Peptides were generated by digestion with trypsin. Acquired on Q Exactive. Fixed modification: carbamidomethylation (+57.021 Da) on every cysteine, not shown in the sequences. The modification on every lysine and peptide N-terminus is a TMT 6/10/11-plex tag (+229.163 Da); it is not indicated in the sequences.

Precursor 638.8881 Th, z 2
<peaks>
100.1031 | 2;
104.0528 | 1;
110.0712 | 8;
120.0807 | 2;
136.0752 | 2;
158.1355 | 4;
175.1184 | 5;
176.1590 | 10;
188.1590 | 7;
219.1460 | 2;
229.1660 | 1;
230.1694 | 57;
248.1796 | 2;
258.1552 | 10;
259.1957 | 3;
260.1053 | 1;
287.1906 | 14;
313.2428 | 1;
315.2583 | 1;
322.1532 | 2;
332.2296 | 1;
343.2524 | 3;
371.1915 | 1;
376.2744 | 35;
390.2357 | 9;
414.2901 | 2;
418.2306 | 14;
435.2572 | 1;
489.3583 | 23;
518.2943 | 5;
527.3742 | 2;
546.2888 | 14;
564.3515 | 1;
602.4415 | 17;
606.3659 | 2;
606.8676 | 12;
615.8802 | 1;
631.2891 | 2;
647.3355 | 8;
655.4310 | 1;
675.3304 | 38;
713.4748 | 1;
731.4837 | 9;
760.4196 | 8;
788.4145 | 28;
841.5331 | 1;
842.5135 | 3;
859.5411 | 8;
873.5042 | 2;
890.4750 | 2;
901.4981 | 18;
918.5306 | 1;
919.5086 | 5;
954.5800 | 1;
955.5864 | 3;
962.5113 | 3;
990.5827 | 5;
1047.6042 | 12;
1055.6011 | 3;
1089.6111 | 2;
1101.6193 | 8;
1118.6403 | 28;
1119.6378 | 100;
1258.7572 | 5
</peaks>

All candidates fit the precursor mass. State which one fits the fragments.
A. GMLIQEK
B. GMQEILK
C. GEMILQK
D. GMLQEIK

B - GMQEILK.

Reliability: 0.99
Assigned peaks: 104.05 is imm M, 230.17 is cleaved tag, 259.20 is a1, 260.11 is int MQ, 287.19 is b1, 371.19 is int QEI, 376.27 is y1, 390.24 is a2, 418.23 is b2, 489.36 is y2, 518.29 is a3, 546.29 is b3, 602.44 is y3, 647.34 is a4, 675.33 is b4, 713.47 is y4-18, 731.48 is y4, 760.42 is a5, 788.41 is b5, 841.53 is y5-18, 842.51 is y5-17, 859.54 is y5, 873.50 is a6, 901.50 is b6, 990.58 is y6